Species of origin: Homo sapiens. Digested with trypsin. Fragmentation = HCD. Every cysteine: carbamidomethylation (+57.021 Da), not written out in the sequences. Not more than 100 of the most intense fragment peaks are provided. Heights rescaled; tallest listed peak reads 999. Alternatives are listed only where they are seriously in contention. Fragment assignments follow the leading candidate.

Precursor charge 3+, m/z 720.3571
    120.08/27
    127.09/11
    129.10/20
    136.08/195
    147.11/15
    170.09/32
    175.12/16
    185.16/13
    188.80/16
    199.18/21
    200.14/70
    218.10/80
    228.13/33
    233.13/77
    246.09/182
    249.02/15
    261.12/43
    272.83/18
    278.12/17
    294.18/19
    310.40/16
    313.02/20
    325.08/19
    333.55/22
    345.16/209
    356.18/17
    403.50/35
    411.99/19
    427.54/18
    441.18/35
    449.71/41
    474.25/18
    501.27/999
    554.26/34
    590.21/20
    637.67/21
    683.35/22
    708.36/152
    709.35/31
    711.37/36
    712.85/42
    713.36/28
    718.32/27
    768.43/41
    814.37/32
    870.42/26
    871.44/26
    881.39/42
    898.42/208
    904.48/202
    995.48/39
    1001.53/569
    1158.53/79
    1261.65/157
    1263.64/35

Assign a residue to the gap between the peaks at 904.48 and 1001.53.
The interval measures 97.05 and matches proline (P), residue mass 97.05.

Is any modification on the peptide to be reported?
No modifications to list.

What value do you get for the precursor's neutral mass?
Computed: 2158.049 Da. Method: (m/z − 1.00728) × 3.

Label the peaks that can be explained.
F immonium	120.08
y1-18	129.10
Y immonium	136.08
y1	147.11
a2	218.10
int. IGG	228.13
int. YP-28	233.13
b2	246.09
int. YP	261.12
int. GGY	278.12
int. PPV	294.18
b3	345.16
int. GGYY	441.18
y9(2+)	501.27
y6	708.36
y12(2+)	712.85
b7-17	718.32
a8	870.42
b8-17	881.39
b8	898.42
y8	904.48
b9	995.48
y9	1001.53
b10	1158.53
y11	1261.65

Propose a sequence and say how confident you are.
NMVIGGYYPYPPVPETFSK [confident]

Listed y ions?
y1, y6, y8, y9, y11 and y12.

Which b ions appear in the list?
b2, b3, b8, b9 and b10.

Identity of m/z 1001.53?
Assignment for m/z 1001.53: y9, i.e. the last 9 residues (PPVPETFSK), charge 1+.